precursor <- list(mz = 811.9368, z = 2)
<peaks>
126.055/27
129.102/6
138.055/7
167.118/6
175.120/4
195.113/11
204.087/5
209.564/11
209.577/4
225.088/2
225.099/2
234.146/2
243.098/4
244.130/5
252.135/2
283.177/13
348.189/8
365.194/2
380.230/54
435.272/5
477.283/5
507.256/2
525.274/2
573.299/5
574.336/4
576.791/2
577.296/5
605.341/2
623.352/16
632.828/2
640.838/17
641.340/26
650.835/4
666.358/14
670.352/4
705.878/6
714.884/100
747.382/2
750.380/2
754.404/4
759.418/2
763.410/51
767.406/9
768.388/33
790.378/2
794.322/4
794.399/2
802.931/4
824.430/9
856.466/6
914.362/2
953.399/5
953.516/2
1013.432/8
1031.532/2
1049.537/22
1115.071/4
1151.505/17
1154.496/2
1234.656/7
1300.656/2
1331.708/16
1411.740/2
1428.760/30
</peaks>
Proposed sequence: PPPPGKPQGPPPQGGSK - 99%
PTMs: none
Monoisotopic mass: 1621.8576 Da
Matched intensity: 63%
Backbone bonds with an ion: 11 of 16
Protein match: Basic salivary proline-rich protein 2 (PRB2, P02812)
Species: Homo sapiens
Order not shown by the fragments: G5-K6, P7-Q8, P12-Q13, S16-K17
Assigned peaks: 714.884 (y15^2), 380.230 (internal PPGK), 763.410 (y16^2), 1428.760 (y15), 1049.537 (y11), 1331.708 (y14), 666.358 (y14^2), 283.177 (internal PGK), 195.113 (b2), 767.406 (y8), 824.430 (y9), 348.189 (y4), 1234.656 (y13), 129.102 (y1-18), 167.118 (a2), 705.878 (y15-18^2), 856.466 (b9), 477.283 (internal PPPGK), 573.299 (y6), 670.352 (y7), 754.404 (y16-18^2), 802.931 (p-18^2), 574.336 (b6), 1411.740 (y15-17), 605.341 (internal PPGKPQ), 525.274 (y11^2), 234.146 (y2), 1031.532 (y11-18), 252.135 (internal PPG), 750.380 (y8-17), 953.516 (b10)

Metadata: Species of origin: Homo sapiens. The sample: material: stimulated saliva; extract: LysC and trypsin digest; method: nano-LC C18 reversed phase, Q Exactive HF, top12 DDA HCD. Fragmentation type: HCD.